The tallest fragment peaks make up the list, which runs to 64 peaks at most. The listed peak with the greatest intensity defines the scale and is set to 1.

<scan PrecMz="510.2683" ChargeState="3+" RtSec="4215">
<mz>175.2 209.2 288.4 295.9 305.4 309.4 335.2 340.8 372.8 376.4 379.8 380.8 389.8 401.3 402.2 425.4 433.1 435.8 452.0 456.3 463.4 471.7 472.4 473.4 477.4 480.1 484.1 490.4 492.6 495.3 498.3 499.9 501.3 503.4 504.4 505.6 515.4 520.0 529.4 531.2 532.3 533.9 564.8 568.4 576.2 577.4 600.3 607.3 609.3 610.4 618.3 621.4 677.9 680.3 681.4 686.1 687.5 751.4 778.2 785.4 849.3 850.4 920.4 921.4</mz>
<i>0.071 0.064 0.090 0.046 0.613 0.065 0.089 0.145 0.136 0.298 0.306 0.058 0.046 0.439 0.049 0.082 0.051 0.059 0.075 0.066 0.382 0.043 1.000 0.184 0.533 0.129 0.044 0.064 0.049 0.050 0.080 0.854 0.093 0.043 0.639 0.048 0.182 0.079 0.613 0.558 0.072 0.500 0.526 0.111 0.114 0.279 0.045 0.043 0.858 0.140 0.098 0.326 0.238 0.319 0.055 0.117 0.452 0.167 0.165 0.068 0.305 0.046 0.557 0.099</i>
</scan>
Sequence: [+229.1629]-WDSC[+57.0215]AAHAILR
Reliability: near certain
Modifications: a TMT 6/10/11-plex tag on the N-terminus and carbamidomethylation on C4 | Elemental formula: C64[13C]4H106N19[15N]O18S | Calculated mass: 1527.7819 Da | Precursor error: +0.8 ppm | Matched intensity: 68% | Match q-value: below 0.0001 | From protein: Inositol polyphosphate 1-phosphatase (Inpp1, P49442) | Protein's organism: Mus musculus | Measured neutral mass: 1527.783 Da | Order taken from the database: W1-D2
Matched peaks: 175.2 -> y1; 305.4 -> y5(2+); 340.8 -> y6(2+); 376.4 -> y7(2+); 401.3 -> y3; 402.2 -> y3 13C; 425.4 -> b5(2+); 456.3 -> y8(2+); 472.4 -> y4; 473.4 -> y4 13C; 499.9 -> y9(2+); 504.4 -> parent-18(3+); 529.4 -> b7(2+); 531.2 -> b2; 532.3 -> b2 13C; 564.8 -> b8(2+); 600.3 -> b3-18; 609.3 -> y5; 610.4 -> y5 13C; 618.3 -> b3; 621.4 -> b9(2+); 677.9 -> b10(2+); 680.3 -> y6; 681.4 -> y6 13C; 751.4 -> y7; 778.2 -> b4; 849.3 -> b5; 850.4 -> b5 13C; 920.4 -> b6; 921.4 -> b6 13C

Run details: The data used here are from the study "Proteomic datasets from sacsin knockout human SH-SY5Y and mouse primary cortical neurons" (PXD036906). Organism(s): Mus musculus. Peptides were produced with trypsin as the protease. The technique used to fragment the peptides was CID. Fragment tolerance: 0.5 m/z.